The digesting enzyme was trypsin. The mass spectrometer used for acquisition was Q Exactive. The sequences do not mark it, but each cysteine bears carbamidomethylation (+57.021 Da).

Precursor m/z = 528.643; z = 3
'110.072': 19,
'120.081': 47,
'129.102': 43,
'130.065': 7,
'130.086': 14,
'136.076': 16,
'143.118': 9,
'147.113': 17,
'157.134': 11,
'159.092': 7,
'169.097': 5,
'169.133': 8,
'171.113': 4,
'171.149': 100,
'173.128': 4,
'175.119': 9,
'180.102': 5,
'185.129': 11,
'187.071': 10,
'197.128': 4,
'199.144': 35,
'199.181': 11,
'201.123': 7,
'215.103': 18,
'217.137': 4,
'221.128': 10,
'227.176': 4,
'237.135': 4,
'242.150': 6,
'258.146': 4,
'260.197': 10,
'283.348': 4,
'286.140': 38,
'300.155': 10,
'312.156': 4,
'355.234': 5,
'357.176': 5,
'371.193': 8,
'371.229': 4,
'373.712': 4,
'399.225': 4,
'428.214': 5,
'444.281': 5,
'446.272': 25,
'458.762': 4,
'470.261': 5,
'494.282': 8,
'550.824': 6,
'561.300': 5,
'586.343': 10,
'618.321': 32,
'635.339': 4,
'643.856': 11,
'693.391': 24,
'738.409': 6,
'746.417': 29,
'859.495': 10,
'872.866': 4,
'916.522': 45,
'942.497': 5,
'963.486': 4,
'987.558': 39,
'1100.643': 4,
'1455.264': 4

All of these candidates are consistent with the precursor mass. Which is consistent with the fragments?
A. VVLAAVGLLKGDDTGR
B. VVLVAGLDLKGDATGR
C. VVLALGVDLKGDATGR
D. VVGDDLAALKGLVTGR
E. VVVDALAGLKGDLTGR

E

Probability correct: 0.99
What each peak is:
171.149 → a2
916.522 → y9
987.558 → y10
286.140 → internal VDA
199.144 → b2
618.321 → y6
746.417 → y7
446.272 → y4
693.391 → y14(2+)
215.103 → internal VD
157.134 → internal AL-CO
185.129 → internal AL
643.856 → y13(2+)
586.343 → y12(2+)
187.071 → internal DA
300.155 → internal DAL
859.495 → y8
175.119 → y1
143.118 → internal GL-CO
494.282 → y10(2+)
371.193 → internal DALA
550.824 → y11(2+)
242.150 → internal LAG
561.300 → y5
355.234 → internal LAGL
171.113 → internal GL
458.762 → y9(2+)
635.339 → y13-NH3(2+)
373.712 → y7(2+)
1100.643 → y11
399.225 → internal VDAL